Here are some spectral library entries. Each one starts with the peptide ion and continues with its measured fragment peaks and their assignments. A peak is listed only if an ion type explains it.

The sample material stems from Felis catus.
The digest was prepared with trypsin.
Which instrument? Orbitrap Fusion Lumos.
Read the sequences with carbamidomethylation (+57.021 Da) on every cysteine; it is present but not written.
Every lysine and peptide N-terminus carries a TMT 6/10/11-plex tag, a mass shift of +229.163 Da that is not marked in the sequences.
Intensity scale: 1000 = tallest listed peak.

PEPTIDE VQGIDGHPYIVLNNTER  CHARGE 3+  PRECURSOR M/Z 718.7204
110.071; 833 = immonium H,
136.075; 82 = immonium Y,
167.092; 102 = internal GH-28,
175.119; 219 = y1,
195.087; 89 = internal GH,
230.170; 359 = intact tag,
233.128; 375 = internal PY-28,
261.123; 380 = internal PY,
301.243; 114 = a1,
329.239; 204 = b1,
374.207; 144 = internal PYI,
457.296; 101 = b2,
468.759; 434 = b7(2+),
514.320; 244 = b3,
598.816; 222 = b9(2+),
599.407; 123 = a4,
627.401; 154 = b4,
633.295; 233 = y5,
655.359; 96 = b10(2+),
742.430; 633 = b5,
746.378; 501 = y6,
799.451; 1000 = b6,
845.447; 632 = y7,
908.516; 357 = a7,
918.501; 85 = b7-18,
936.509; 446 = b7,
958.530; 479 = y8,
1121.592; 393 = y9,
1218.646; 924 = y10
How sure: 0.99

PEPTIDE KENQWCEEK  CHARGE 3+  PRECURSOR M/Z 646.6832
230.170; 1000 = intact tag,
358.739; 110 = b2(2+),
376.275; 361 = y1,
415.761; 114 = b3(2+),
479.789; 434 = b4(2+),
487.308; 75 = y2-18,
505.318; 222 = y2,
572.826; 110 = b5(2+),
634.361; 218 = y3,
640.678; 97 = precursor-18(3+),
641.008; 655 = precursor-17(3+),
652.840; 113 = b6(2+),
716.473; 75 = b2,
717.366; 118 = b7(2+),
781.886; 142 = b8(2+),
794.390; 302 = y4,
830.505; 111 = b3,
958.570; 151 = b4,
980.468; 245 = y5
How sure: 0.99

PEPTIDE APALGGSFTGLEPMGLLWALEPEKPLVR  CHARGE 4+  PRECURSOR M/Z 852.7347
120.081; 473 = immonium F,
175.119; 102 = y1,
201.105; 112 = internal PM-28,
229.100; 71 = internal PM,
230.170; 139 = intact tag,
286.122; 226 = internal PMG,
301.207; 154 = b1,
399.207; 237 = internal PMGL,
469.297; 276 = b3,
484.294; 120 = internal LLWA,
484.325; 119 = y4,
512.290; 200 = internal PMGLL,
534.343; 262 = y7(2+),
582.382; 339 = b4,
639.403; 184 = b5,
655.404; 69 = y9(2+),
690.924; 203 = y10(2+),
696.424; 333 = b6,
698.367; 90 = internal PMGLLW,
755.461; 83 = a7,
765.446; 421 = b7-18,
783.456; 595 = b7,
840.504; 159 = y12(2+),
841.006; 231 = y12(2+)+i,
841.583; 146 = y5,
897.045; 65 = y13(2+),
897.544; 109 = y13(2+)+i,
902.530; 79 = a8,
925.558; 180 = y14(2+),
926.061; 268 = y14(2+)+i,
930.523; 257 = b8,
991.077; 86 = y15(2+),
1031.573; 158 = b9,
1039.605; 561 = y16(2+),
1040.107; 1000 = y16(2+)+i,
1050.657; 71 = y7-17,
1067.677; 689 = y7,
1088.594; 401 = b10,
1095.123; 80 = y17-18(2+),
1196.719; 253 = y8,
1201.676; 97 = b11,
1309.805; 216 = y9,
1330.722; 146 = b12,
1380.840; 340 = y10,
1566.919; 226 = y11,
1567.922; 250 = y11+i
How sure: 0.99

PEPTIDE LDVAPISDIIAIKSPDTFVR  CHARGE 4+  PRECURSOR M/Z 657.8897
120.081; 103 = immonium F,
175.119; 87 = y1,
183.149; 120 = internal PI-28,
211.144; 56 = internal PI,
230.170; 127 = intact tag,
316.150; 26 = internal ISD,
343.254; 33 = b1,
413.203; 98 = internal PISD,
458.282; 210 = b2,
471.350; 28 = internal IK,
522.303; 196 = y4,
529.353; 31 = a3,
542.385; 29 = internal AIK,
557.350; 287 = b3,
589.840; 142 = y8(2+),
600.392; 61 = a4,
628.387; 1000 = b4,
646.383; 209 = y9(2+),
655.471; 40 = internal IAIK,
681.901; 506 = y10(2+),
725.441; 31 = b5,
734.383; 103 = y6,
738.443; 546 = y11(2+),
794.985; 125 = y12(2+),
821.415; 136 = y7,
838.524; 87 = b6,
852.497; 118 = y13(2+),
896.014; 376 = y14(2+),
952.556; 56 = y15(2+),
1001.083; 49 = y16(2+),
1040.581; 386 = b8,
1153.664; 47 = b9,
1362.787; 33 = y10
How sure: 0.99

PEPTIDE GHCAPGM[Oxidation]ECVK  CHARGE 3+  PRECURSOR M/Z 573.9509
133.042; 134 = immonium C(cam),
155.081; 108 = internal PG,
212.628; 70 = b2(2+),
230.170; 259 = intact tag,
287.191; 81 = b1,
292.644; 420 = b3(2+),
302.116; 161 = internal PGM[Oxidation],
328.162; 470 = b4(2+),
376.275; 880 = y1,
396.255; 157 = a2,
405.200; 383 = b6(2+),
424.250; 427 = b2,
431.159; 93 = internal PGM[Oxidation]E,
475.344; 605 = y2,
478.717; 97 = b7(2+),
501.268; 463 = y7-64(2+),
533.267; 356 = y7(2+),
552.619; 81 = precursor-64(3+),
552.952; 106 = precursor-64(3+)+i,
556.286; 207 = a3,
584.280; 665 = b3,
623.252; 40 = b9(2+),
627.323; 443 = a4,
635.374; 693 = y3,
655.318; 1000 = b4,
746.405; 122 = y4-18,
764.417; 525 = y4,
809.392; 156 = b6,
847.454; 133 = y5-64,
904.475; 248 = y6-64,
968.474; 116 = y6,
1001.528; 219 = y7-64,
1065.525; 88 = y7
How sure: 0.99

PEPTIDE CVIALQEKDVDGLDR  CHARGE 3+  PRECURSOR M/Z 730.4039
102.055; 128 = immonium E,
158.092; 110 = y1-17,
175.118; 653 = y1,
230.169; 651 = intact tag,
362.204; 113 = a1,
390.198; 235 = b1,
460.249; 952 = y4,
489.267; 228 = b2,
602.350; 213 = b3,
673.385; 346 = b4,
674.342; 370 = y6,
724.397; 160 = precursor-18(3+),
758.428; 614 = b9(2+),
850.967; 154 = y13(2+),
865.474; 1000 = b11(2+),
893.987; 113 = b12(2+),
900.503; 116 = y14(2+),
1043.567; 109 = b7
How sure: 0.99